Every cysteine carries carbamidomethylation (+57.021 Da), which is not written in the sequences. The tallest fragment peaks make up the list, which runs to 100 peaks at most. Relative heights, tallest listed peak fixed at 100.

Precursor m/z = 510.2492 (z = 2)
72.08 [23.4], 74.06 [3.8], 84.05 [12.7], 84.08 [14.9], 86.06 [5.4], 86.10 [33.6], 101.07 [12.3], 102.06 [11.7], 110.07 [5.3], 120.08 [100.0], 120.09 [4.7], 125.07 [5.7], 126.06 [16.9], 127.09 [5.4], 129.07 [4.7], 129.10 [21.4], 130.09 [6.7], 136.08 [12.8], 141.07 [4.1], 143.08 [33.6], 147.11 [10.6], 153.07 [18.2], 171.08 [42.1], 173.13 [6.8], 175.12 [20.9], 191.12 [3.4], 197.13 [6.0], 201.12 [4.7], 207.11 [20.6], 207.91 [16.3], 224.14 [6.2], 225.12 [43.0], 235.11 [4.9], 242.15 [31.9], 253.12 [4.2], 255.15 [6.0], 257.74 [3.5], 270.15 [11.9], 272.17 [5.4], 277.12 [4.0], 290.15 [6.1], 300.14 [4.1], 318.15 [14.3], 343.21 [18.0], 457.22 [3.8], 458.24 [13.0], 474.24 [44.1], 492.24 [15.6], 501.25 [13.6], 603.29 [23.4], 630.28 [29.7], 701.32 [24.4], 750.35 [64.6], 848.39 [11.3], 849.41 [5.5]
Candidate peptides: {"(+42.01)-QVFEGQNR": "highly likely"}
Chemical formula: C43H66N14O15
Calculated monoisotopic mass: 1018.4832 Da
Protein match: Protein ERGIC-53 (LMAN1, P49257)
Residues: 333-340
Neutral mass: 1018.484 Da
Identified fragments: 120.08 [imm(F)] | 750.35 [y6] | 474.24 [y4] | 171.08 [b1] | 143.08 [a1] | 242.15 [a2] | 72.08 [imm(V)] | 175.12 [y1] | 501.25 [precursor-H2O^2] | 84.05 [imm(E-H2O)] | 101.07 [imm(Q)] | 270.15 [b2] | 102.06 [imm(E)] | 253.12 [b2-NH3] | 277.12 [int(FE)] | 457.22 [y4-NH3]

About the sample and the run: This sample is of Homo sapiens origin. Protein digestion was performed with trypsin. Run on Q Exactive HF, fragmented with HCD.